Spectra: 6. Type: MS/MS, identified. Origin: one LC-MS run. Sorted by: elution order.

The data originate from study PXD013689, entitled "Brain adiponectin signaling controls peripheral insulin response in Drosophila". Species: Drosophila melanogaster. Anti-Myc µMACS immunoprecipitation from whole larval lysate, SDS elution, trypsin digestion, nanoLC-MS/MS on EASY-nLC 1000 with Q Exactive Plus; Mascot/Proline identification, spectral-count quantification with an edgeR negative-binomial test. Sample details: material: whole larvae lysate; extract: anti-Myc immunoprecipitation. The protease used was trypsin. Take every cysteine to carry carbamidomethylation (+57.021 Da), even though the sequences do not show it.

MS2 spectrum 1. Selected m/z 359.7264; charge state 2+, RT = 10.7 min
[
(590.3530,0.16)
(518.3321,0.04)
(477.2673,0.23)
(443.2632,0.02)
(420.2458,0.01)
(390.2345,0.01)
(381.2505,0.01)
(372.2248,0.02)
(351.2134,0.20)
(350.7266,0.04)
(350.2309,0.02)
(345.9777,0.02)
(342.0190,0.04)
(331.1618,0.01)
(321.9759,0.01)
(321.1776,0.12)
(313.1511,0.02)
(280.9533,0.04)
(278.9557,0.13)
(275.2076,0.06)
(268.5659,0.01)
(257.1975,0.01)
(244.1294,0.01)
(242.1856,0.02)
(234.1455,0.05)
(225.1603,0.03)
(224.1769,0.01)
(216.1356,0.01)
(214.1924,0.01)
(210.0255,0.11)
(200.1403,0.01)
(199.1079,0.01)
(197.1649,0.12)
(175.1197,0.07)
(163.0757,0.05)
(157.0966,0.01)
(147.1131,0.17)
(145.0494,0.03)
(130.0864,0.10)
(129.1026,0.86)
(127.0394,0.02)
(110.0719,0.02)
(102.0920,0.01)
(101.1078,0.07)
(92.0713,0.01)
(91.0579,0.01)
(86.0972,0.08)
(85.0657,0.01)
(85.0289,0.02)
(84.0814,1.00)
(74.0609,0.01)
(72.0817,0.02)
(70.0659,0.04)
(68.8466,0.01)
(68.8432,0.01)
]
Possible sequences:
1. KIGVSSK (prob. 0.99)
Mods: none
Monoisotopic mass: 717.4385 Da
Matched intensity: 75%
Identified fragments:
K-NH3 immonium: 84.0814
y1-H2O: 129.1026
y5: 477.2673
precursor-NH3^2: 351.2134
y1: 147.1131
y6: 590.3530
y3: 321.1776
y1-NH3: 130.0864
L/I immonium: 86.0972
a1: 101.1078
y2: 234.1455
b2-NH3: 225.1603
V immonium: 72.0817
b2: 242.1856
y2-H2O: 216.1356
y4: 420.2458
b4-NH3: 381.2505
internal GVS: 244.1294
b2-H2O: 224.1769
internal GVSS: 331.1618
a2: 214.1924

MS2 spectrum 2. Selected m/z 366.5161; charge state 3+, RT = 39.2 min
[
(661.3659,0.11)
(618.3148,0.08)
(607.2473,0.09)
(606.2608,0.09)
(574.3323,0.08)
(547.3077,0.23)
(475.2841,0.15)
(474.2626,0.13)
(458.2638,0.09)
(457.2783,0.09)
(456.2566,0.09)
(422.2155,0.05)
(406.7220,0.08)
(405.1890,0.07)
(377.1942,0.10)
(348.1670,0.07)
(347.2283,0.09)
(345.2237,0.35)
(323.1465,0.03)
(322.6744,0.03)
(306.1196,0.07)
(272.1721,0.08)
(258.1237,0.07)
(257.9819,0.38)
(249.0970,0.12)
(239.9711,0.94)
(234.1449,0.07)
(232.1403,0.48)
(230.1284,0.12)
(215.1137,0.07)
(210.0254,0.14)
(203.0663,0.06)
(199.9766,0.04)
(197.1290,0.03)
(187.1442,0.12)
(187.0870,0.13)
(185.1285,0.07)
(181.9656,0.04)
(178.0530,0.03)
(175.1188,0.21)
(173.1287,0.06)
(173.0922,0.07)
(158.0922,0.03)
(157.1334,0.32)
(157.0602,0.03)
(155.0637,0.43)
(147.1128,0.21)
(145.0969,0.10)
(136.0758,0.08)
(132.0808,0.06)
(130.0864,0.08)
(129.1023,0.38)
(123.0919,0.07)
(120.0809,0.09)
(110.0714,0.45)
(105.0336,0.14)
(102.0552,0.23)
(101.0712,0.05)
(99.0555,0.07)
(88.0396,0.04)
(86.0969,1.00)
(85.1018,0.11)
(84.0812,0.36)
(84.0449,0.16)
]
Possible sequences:
1. QHGVSDELGR (prob. 0.99)
Mods: none
Monoisotopic mass: 1096.5261 Da
Matched intensity: 38%
Identified fragments:
L/I immonium: 86.0969
y2: 232.1403
H immonium: 110.0714
y3: 345.2237
E immonium: 102.0552
y1: 175.1188
E-H2O immonium: 84.0449
y4: 474.2626
b2-NH3: 249.0970
b6-NH3: 607.2473
y4-H2O: 456.2566
b6-H2O: 606.2608
b3-NH3: 306.1196
b4-NH3: 405.1890
y2-NH3: 215.1137
b4: 422.2155
a1: 101.0712
D immonium: 88.0396
y1-NH3: 158.0922
b3: 323.1465

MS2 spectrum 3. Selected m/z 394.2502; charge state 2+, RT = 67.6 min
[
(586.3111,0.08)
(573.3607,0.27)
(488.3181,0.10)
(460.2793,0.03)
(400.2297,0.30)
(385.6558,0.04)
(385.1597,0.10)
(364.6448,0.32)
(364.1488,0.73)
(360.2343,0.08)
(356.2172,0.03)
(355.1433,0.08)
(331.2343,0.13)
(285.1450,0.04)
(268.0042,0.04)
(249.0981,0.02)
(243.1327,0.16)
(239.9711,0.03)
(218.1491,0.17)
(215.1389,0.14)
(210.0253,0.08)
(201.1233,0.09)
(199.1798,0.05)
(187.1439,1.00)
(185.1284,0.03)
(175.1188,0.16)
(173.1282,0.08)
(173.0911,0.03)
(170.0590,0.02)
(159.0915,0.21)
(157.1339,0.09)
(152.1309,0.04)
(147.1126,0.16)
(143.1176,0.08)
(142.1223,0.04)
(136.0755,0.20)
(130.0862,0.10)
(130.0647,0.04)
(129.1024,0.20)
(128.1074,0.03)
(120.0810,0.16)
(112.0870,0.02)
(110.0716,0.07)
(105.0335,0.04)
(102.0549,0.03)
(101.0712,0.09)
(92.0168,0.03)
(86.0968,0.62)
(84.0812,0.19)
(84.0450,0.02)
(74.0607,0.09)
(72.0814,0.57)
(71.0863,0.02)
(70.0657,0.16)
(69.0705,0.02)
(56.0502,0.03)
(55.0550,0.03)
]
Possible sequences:
1. TIIEIAK (prob. 0.95)
Mods: none
Monoisotopic mass: 786.4851 Da
Matched intensity: 42%
Identified fragments:
a2: 187.1439
L/I immonium: 86.0968
y5: 573.3607
y1-H2O: 129.1024
K-NH3 immonium: 84.0812
y2: 218.1491
y1: 147.1126
b2: 215.1389
y3: 331.2343
y1-NH3: 130.0862
y2-NH3: 201.1233
a1: 74.0607
internal IIE: 356.2172
E immonium: 102.0549
y4: 460.2793
E-H2O immonium: 84.0450

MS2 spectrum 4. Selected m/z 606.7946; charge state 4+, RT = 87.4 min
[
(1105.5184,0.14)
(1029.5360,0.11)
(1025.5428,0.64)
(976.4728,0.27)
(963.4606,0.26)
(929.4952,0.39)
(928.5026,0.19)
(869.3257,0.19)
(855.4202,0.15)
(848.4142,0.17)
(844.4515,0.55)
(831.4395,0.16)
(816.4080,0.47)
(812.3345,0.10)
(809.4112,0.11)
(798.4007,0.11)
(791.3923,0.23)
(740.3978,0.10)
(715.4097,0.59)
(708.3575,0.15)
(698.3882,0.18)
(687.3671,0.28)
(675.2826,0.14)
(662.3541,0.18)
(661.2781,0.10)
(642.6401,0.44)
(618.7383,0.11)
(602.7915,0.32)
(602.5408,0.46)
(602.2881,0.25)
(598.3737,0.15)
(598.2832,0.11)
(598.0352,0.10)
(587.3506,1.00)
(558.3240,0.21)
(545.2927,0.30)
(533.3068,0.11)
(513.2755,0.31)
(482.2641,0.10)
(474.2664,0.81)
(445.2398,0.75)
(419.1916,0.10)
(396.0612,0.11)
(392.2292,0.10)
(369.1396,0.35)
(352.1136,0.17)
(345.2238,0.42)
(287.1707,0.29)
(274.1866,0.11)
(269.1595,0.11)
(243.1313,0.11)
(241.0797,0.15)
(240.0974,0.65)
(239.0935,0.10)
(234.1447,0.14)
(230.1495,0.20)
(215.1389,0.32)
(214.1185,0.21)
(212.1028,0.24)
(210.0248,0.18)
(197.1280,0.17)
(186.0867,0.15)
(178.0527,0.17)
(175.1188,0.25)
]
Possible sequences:
1. QQEISEDDHDGIKIEELPNSK (prob. 0.90)
Mods: none
Monoisotopic mass: 2423.1452 Da
Matched intensity: 36%
Identified fragments:
y4: 445.2398
b2-NH3: 240.0974
y7: 816.4080
precursor-NH3^4: 602.5408
y17^3: 642.6401
y8: 929.4952
b3-NH3: 369.1396
precursor-NH3^4 M+1: 602.7915
y6: 687.3671
y17^2: 963.4606
precursor-H2O^4: 602.2881
y5: 558.3240
y4-H2O^2: 214.1185
y15^2: 855.4202
y2: 234.1447
b12-H2O^2: 675.2826
b11-H2O^2: 618.7383
y7-H2O: 798.4007
b7-H2O: 812.3345
y13^2: 740.3978

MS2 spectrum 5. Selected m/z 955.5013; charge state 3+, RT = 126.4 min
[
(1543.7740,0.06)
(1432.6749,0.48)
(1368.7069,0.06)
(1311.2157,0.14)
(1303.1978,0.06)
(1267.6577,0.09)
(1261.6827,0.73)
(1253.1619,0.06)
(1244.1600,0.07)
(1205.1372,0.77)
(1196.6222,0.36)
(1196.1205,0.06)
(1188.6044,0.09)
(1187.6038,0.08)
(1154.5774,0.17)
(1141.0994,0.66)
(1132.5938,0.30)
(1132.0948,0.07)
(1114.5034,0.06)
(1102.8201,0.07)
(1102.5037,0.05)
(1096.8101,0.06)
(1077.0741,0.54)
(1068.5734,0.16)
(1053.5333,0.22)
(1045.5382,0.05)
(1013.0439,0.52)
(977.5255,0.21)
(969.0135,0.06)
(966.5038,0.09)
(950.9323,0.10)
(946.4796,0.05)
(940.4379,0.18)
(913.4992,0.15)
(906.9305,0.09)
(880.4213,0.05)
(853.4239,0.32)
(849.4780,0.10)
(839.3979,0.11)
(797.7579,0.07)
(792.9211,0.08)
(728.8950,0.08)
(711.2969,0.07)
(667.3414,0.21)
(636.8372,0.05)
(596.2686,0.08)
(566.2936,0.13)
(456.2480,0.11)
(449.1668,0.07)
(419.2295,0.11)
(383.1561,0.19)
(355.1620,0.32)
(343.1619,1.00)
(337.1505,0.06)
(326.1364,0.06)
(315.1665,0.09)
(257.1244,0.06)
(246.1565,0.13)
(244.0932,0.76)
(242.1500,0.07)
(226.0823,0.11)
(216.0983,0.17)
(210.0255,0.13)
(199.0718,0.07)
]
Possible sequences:
1. NEVIQQQAQQLQALELQREELEAR (prob. 0.99)
Mods: none
Monoisotopic mass: 2863.4788 Da
Matched intensity: 66%
Identified fragments:
b3: 343.1619
y20^2: 1205.1372
b2: 244.0932
y21^2: 1261.6827
y19^2: 1141.0994
y18^2: 1077.0741
y17^2: 1013.0439
y20-NH3^2: 1196.6222
y19-NH3^2: 1132.5938
y16^2: 977.5255
a2: 216.0983
y18-NH3^2: 1068.5734
y15^2: 913.4992
y22^2: 1311.2157
y2: 246.1565
b5-H2O: 566.2936
b2-H2O: 226.0823
b4: 456.2480
y14^2: 849.4780
a3: 315.1665
y12^2: 728.8950
y13^2: 792.9211
internal IQ: 242.1500
y19-H2O^2: 1132.0948
y21-NH3^2: 1253.1619
internal QQ: 257.1244
y20-H2O^2: 1196.1205
y11-NH3: 1368.7069
b3-NH3: 326.1364
y16-NH3^2: 969.0135
y10^2: 636.8372

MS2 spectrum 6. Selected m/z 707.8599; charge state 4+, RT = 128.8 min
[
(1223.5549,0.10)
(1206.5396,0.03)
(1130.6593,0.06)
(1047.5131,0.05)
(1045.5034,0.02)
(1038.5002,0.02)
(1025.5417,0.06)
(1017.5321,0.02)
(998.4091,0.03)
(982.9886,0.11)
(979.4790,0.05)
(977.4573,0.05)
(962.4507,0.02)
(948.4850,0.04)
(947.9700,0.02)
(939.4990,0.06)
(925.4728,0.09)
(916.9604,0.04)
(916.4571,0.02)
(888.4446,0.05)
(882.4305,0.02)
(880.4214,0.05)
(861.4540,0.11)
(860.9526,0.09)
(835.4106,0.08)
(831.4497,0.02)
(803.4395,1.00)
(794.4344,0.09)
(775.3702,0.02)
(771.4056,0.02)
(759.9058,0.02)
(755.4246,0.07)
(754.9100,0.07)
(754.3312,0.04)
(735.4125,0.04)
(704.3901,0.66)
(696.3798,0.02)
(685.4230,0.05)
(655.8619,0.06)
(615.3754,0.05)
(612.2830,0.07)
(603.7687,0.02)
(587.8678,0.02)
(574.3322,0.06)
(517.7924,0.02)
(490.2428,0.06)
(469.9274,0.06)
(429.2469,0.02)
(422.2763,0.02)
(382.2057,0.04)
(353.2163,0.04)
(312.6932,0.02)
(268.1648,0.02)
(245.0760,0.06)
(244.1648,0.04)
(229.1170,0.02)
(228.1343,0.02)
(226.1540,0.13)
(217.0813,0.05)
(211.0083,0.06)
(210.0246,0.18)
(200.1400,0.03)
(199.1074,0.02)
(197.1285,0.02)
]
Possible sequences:
1. PKPVANQEDEDPTPYLFVSLEQRR (prob. 0.99)
Mods: none
Monoisotopic mass: 2827.4141 Da
Matched intensity: 72%
Identified fragments:
y13^2: 803.4395
y11^2: 704.3901
b2: 226.1540
y16^2: 982.9886
y14^2 M+1: 861.4540
b11: 1223.5549
y13-H2O^2: 794.4344
y14^2: 860.9526
y15^2: 925.4728
b11^2: 612.2830
y12^2: 754.9100
y10^2: 655.8619
y11^3: 469.9274
y9^2: 574.3322
b9^2: 490.2428
internal ED: 245.0760
internal ED-CO: 217.0813
y17^2: 1047.5131
b9: 979.4790
b7: 735.4125
internal PVAN: 382.2057
y15-NH3^2: 916.9604
b11-NH3: 1206.5396
internal PT: 199.1074
y6-NH3: 771.4056
y17-H2O^2: 1038.5002
internal PV: 197.1285
y15-H2O^2: 916.4571
b9-NH3: 962.4507
b11-NH3^2: 603.7687
y8^2: 517.7924
b4: 422.2763
y8-NH3: 1017.5321
internal PVA: 268.1648